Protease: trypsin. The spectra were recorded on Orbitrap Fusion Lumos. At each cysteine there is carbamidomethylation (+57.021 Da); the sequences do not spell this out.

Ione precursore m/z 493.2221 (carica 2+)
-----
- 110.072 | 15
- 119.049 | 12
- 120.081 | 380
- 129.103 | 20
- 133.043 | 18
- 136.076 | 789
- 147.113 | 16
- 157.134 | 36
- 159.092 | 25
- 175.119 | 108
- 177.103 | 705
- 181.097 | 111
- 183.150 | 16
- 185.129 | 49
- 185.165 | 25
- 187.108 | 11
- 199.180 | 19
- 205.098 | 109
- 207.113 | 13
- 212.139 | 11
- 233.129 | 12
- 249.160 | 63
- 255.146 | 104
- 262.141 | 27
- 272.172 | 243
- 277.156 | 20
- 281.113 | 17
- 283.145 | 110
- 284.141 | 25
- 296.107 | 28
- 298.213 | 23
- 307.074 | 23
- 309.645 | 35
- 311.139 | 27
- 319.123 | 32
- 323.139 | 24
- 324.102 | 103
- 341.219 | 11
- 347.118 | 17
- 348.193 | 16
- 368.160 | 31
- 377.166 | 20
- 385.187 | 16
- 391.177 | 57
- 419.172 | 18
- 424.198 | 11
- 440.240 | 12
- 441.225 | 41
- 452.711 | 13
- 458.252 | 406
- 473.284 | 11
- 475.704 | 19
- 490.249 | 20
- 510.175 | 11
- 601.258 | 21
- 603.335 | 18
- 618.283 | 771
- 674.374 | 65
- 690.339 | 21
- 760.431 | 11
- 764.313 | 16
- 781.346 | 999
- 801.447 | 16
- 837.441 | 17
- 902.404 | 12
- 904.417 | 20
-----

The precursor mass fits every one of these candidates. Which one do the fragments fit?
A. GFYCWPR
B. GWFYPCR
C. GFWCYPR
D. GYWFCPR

A
Compare the matched b and y ions: 9 for A, 2 for B, 5 for C and 2 for D.

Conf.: confident
Annotation:
immonium F	120.081
immonium C(cam)	133.043
immonium Y	136.076
immonium W	159.092
y(1)	175.119
a(2)	177.103
b(2)	205.098
y(2)-NH3	255.146
y(2)	272.172
internal FY-CO	283.145
internal WP	284.141
internal YC-CO	296.107
y(4)^2	309.645
internal FY	311.139
internal CW-CO	319.123
internal YC	324.102
internal CW	347.118
b(3)	368.160
y(5)^2	391.177
y(3)-H2O	440.240
y(3)-NH3	441.225
y(3)	458.252
y(4)-NH3	601.258
y(4)	618.283
y(5)-NH3	764.313
y(5)	781.346